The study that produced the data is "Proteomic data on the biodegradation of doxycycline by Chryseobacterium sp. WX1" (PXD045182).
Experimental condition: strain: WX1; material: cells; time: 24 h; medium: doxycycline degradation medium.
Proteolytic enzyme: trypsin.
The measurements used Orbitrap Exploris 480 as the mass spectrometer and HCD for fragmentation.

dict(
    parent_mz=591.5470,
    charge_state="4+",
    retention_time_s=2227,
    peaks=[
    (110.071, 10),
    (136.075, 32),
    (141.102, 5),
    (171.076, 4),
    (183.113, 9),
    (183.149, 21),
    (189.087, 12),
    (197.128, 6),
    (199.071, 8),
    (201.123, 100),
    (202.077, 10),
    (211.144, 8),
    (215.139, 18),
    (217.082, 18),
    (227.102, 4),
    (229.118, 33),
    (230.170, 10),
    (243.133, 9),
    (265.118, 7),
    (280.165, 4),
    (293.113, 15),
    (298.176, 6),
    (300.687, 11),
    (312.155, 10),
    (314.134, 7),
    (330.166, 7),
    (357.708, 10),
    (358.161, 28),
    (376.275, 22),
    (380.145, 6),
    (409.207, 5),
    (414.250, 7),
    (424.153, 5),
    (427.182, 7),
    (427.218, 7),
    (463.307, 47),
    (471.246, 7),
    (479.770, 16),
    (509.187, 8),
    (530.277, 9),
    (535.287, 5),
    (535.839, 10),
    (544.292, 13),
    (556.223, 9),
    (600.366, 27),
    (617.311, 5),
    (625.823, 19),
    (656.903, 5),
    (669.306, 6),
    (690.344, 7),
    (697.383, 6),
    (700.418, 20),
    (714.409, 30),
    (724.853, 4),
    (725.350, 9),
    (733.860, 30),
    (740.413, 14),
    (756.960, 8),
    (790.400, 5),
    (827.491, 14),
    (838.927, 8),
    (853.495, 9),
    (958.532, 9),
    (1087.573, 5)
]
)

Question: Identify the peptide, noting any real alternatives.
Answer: DLEISEPLSEYEMLNHSK[TMT6plex], 99%

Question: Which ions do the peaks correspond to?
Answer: y1 376.28 | y2 463.31 | y3 600.37 | y3^2 300.69 | y4 714.41 | y4^2 357.71 | y5 827.49 | y5^2 414.25 | y6 958.53 | y6^2 479.77 | y7 1087.57 | y7^2 544.29 | y8^2 625.82 | y9^2 690.34 | y10^2 733.86 | y11^2 790.40 | y12^2 838.93 | b2 229.12 | b3 358.16 | b4 471.25 | y4-NH3 697.38 | y7-H2O^2 535.29 | y8-NH3^2 617.31 | y10-H2O^2 724.85 | y10-NH3^2 725.35 | b6-H2O 669.31 | a2 201.12 | a3 330.17 | PL-CO internal 183.15 | SE-CO internal 189.09 | SE-H2O internal 199.07 | PL internal 211.14 | LE-CO internal 215.14 | SE internal 217.08 | EP internal 227.10 | LE internal 243.13 | EY-CO internal 265.12 | PLS-H2O internal 280.17 | EY internal 293.11 | PLS internal 298.18 | SEP internal 314.13 | SEY internal 380.15 | YEM internal 424.15 | ISEP internal 427.22 | SEYE internal 509.19 | Imm-H 110.07 | Imm-Y 136.08 | cleaved tag 230.17

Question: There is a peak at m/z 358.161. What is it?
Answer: The ion b3 gives the peak at m/z 358.161; it corresponds to the first 3 residues (DLE), charge 1+.

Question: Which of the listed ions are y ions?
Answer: y1, y2, y3, y4, y5, y6, y7, y8, y9, y10, y11 and y12.